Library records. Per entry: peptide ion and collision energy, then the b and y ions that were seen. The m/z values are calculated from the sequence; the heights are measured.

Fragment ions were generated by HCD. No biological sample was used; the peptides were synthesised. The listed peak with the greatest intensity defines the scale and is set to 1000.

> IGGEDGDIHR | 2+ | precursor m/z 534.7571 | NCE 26
171.113 = 166 (b2), 175.119 = 126 (y1), 228.134 = 90 (b3), 299.159 = 10 (y5++), 312.178 = 131 (y2), 356.672 = 29 (y6++), 357.177 = 122 (b4), 421.194 = 34 (y7++), 425.262 = 155 (y3), 449.704 = 518 (y8++),
472.204 = 121 (b5), 478.215 = 1000 (y9++), 529.225 = 7 (b6), 540.289 = 47 (y4), 597.310 = 333 (y5), 644.252 = 67 (b7), 712.337 = 400 (y6), 757.336 = 19 (b8), 841.380 = 90 (y7), 894.395 = 95 (b9),
898.401 = 371 (y8), 955.423 = 831 (y9)

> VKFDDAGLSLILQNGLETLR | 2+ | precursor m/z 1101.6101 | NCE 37
175.119 = 507 (y1), 228.171 = 335 (b2), 288.203 = 108 (y2), 375.239 = 276 (b3), 389.251 = 343 (y3), 490.266 = 155 (b4), 518.293 = 106 (y4), 676.330 = 74 (b6), 688.399 = 209 (y6), 802.442 = 352 (y7),
846.436 = 90 (b8), 930.500 = 379 (y8), 1043.584 = 883 (y9), 1156.668 = 663 (y10), 1269.753 = 454 (y11), 1356.785 = 1000 (y12), 1469.869 = 174 (y13), 1526.890 = 654 (y14), 1597.927 = 407 (y15), 1712.954 = 140 (y16),
1827.981 = 160 (y17), 1975.049 = 93 (y18)

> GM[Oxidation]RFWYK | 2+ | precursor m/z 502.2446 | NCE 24
147.113 = 1000 (y1), 205.064 = 30 (b2), 310.176 = 603 (y2), 347.660 = 118 (b5++), 361.165 = 71 (b3), 400.216 = 8 (y5++), 429.192 = 168 (b6++), 473.734 = 39 (y6++), 496.255 = 118 (y3), 508.234 = 128 (b4),
643.324 = 66 (y4), 694.313 = 575 (b5), 799.425 = 30 (y5), 857.376 = 864 (b6)

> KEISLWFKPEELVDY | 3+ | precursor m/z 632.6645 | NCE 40
182.081 = 1000 (y1), 258.145 = 111 (b2), 297.108 = 595 (y2), 371.229 = 168 (b3), 396.177 = 7 (y3), 458.261 = 76 (b4), 571.345 = 139 (b5), 629.845 = 11 (b10++), 694.366 = 29 (b11++), 750.909 = 7 (b12++),
757.424 = 88 (b6), 904.493 = 97 (b7), 1032.588 = 36 (b8)

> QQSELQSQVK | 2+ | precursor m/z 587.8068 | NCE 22
147.113 = 388 (y1), 246.181 = 201 (y2), 257.124 = 346 (b2), 344.156 = 43 (b3), 351.711 = 18 (y6++), 374.240 = 112 (y3), 416.232 = 19 (y7++), 459.748 = 247 (y8++), 461.272 = 930 (y4), 473.199 = 23 (b4),
523.777 = 34 (y9++), 586.283 = 57 (b5), 589.330 = 1000 (y5), 702.414 = 777 (y6), 714.342 = 28 (b6), 801.374 = 10 (b7), 831.457 = 228 (y7), 918.489 = 842 (y8), 929.432 = 13 (b8), 1028.501 = 36 (b9),
1046.548 = 33 (y9)

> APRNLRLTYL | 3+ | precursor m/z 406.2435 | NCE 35
132.102 = 1000 (y1), 354.717 = 450 (b6++), 411.259 = 125 (b7++), 461.783 = 342 (b8++), 543.314 = 141 (b9++), 552.325 = 78 (b5)

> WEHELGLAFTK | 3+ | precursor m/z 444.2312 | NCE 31
147.113 = 576 (y1), 233.637 = 50 (y4++), 248.160 = 693 (y2), 395.229 = 569 (y3), 453.188 = 178 (b3), 466.266 = 1000 (y4), 508.282 = 182 (y9++), 572.803 = 89 (y10++), 579.350 = 212 (y5), 582.231 = 214 (b4),
636.372 = 814 (y6), 749.456 = 188 (y7), 752.336 = 268 (b6), 865.420 = 64 (b7), 878.498 = 204 (y8)

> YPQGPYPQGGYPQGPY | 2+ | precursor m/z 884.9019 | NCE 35
182.081 = 50 (y1), 261.123 = 52 (b2), 279.134 = 1000 (y2), 336.155 = 528 (y3), 389.182 = 63 (b3), 446.203 = 150 (b4), 464.214 = 45 (y4), 543.256 = 273 (b5), 561.267 = 545 (y5), 706.320 = 239 (b6),
724.330 = 31 (y6), 803.372 = 23 (b7), 931.431 = 93 (b8), 966.432 = 36 (y9), 988.452 = 34 (b9), 1045.474 = 207 (b10), 1063.484 = 31 (y10), 1208.537 = 241 (b11), 1305.590 = 18 (b12), 1433.648 = 39 (b13),
1490.670 = 26 (b14)

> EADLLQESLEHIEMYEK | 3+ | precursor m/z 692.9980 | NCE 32
147.113 = 1000 (y1), 201.087 = 699 (b2), 276.155 = 411 (y2), 316.114 = 746 (b3), 429.198 = 173 (b4), 439.219 = 394 (y3), 475.226 = 221 (y7++), 539.747 = 140 (y8++), 570.259 = 251 (y4), 596.289 = 162 (y9++),
639.805 = 552 (y10++), 670.341 = 220 (b6), 699.302 = 536 (y5), 704.327 = 612 (y11++), 768.356 = 519 (y12++), 812.386 = 369 (y6), 824.898 = 899 (y13++), 938.953 = 284 (y15++), 949.445 = 643 (y7), 1078.487 = 329 (y8),
1191.571 = 117 (y9), 1278.604 = 431 (y10), 1407.646 = 290 (y11)

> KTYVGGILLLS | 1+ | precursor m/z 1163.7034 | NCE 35
219.134 = 36 (y2), 230.150 = 105 (b2), 393.213 = 118 (b3), 492.282 = 325 (b4), 549.303 = 145 (b5), 606.325 = 316 (b6), 719.409 = 1000 (b7), 832.493 = 937 (b8), 945.577 = 729 (b9), 1058.661 = 330 (b10)

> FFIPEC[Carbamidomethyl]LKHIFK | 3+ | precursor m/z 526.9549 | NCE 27
147.113 = 24 (y1), 294.181 = 47 (y2), 295.144 = 336 (b2), 407.265 = 12 (y3), 408.228 = 20 (b3), 473.271 = 19 (y7++), 537.792 = 18 (y8++), 544.324 = 32 (y4), 586.318 = 1000 (y9++), 642.860 = 544 (y10++),
672.419 = 14 (y5), 716.394 = 98 (y11++), 785.503 = 14 (y6), 945.534 = 26 (y7), 1074.576 = 18 (y8), 1171.629 = 37 (y9)